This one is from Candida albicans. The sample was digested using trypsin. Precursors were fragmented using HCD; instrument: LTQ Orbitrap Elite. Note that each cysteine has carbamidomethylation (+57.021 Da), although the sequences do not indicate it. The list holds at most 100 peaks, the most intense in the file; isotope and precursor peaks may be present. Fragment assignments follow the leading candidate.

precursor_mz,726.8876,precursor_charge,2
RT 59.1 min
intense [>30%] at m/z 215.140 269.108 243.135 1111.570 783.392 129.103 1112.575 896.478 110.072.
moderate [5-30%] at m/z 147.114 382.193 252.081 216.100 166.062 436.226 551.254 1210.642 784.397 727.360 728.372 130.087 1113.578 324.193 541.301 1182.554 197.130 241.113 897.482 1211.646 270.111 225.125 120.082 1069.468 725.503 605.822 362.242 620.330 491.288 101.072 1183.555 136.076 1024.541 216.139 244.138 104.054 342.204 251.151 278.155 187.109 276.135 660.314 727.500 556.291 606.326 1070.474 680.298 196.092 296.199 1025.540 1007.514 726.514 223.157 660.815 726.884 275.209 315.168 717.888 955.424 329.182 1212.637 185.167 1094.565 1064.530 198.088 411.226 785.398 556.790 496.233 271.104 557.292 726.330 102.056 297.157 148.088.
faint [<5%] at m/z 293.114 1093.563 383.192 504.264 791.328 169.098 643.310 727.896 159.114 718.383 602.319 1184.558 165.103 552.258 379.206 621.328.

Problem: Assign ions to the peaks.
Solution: 215.140 [a2], 243.135 [b2], 1111.570 [y9], 783.392 [y6], 129.103 [y1-18], 1112.575 [y9+i], 896.478 [y7], 147.114 [y1], 216.100 [internal SQ], 1210.642 [y10], 784.397 [y6+i], 130.087 [y1-17], 1113.578 [y9+2i], 324.193 [b3-18], 897.482 [y7+i], 1211.646 [y10+i], 225.125 [b2-18], 605.822 [y10^2], 362.242 [y3], 620.330 [y5], 491.288 [y4], 101.072 [Imm-Q], 136.076 [Imm-Y], 1024.541 [y8], 244.138 [b2+i], 342.204 [b3], 187.109 [internal VS], 556.291 [y9^2], 606.326 [y10^2+i], 1025.540 [y8+i], 1007.514 [y8-17], 726.884 [parent^2], 275.209 [y2], 315.168 [internal VSQ], 717.888 [parent-18^2], 329.182 [internal SQI], 1094.565 [y9-18+i], 198.088 [internal SQ-18], 411.226 [b4-18], 785.398 [y6+2i], 556.790 [y9^2+i], 557.292 [y9^2+2i], 102.056 [a1], 297.157 [internal VSQ-18], 293.114 [internal YE], 1093.563 [y9-18], 504.264 [y8-17^2], 169.098 [internal VS-18], 159.114 [internal VS-28], 718.383 [parent-18^2+i], 602.319 [y5-18], 621.328 [y5+i]

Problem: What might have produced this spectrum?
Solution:
- ELVSQIYEESKK (prob. 0.99)

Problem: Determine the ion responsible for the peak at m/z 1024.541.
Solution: Assignment for m/z 1024.541: y8, i.e. the last 8 residues (QIYEESKK), charge 1+.

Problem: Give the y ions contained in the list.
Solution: y1, y2, y3, y4, y5, y6, y7, y8, y9 and y10.